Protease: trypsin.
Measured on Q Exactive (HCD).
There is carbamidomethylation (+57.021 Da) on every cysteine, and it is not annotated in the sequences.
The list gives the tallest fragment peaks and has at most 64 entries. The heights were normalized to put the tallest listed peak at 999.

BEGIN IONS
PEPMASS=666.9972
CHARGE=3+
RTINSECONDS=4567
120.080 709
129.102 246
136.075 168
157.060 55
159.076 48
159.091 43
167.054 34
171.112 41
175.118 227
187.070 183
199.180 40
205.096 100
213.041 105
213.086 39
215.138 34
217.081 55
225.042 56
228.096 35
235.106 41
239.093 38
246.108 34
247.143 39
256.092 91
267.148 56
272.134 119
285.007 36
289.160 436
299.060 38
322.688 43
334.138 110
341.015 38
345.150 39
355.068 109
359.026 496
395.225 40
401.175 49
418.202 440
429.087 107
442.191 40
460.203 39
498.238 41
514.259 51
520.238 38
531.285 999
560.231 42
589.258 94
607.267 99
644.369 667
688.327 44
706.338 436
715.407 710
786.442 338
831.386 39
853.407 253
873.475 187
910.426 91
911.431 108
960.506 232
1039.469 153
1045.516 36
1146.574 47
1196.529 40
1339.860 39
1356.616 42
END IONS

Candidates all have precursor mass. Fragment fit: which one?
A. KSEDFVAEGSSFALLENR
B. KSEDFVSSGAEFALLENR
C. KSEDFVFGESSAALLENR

Answer: C, KSEDFVFGESSAALLENR. For the b and y ions, the match counts are 10 for A, 10 for B and 18 for C.

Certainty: 0.99
Annotated peaks: 120.080 (immonium F), 159.076 (int(SA)), 175.118 (y(1)), 187.070 (int(GE)), 205.096 (int(FG)), 217.081 (int(SE)), 228.096 (int(SSA-H2O)), 246.108 (int(SSA)), 247.143 (int(FV)), 272.134 (y(2)-NH3), 289.160 (y(2)), 322.688 (y(5)^2), 334.138 (int(FGE)), 401.175 (y(3)-NH3), 418.202 (y(3)), 442.191 (b(4)-H2O), 460.203 (b(4)), 514.259 (y(4)-NH3), 520.238 (b(9)^2), 531.285 (y(4)), 589.258 (b(5)-H2O), 607.267 (b(5)), 644.369 (y(5)), 688.327 (b(6)-H2O), 706.338 (b(6)), 715.407 (y(6)), 786.442 (y(7)), 853.407 (b(7)), 873.475 (y(8)), 910.426 (b(8)), 960.506 (y(9)), 1039.469 (b(9)), 1146.574 (y(11))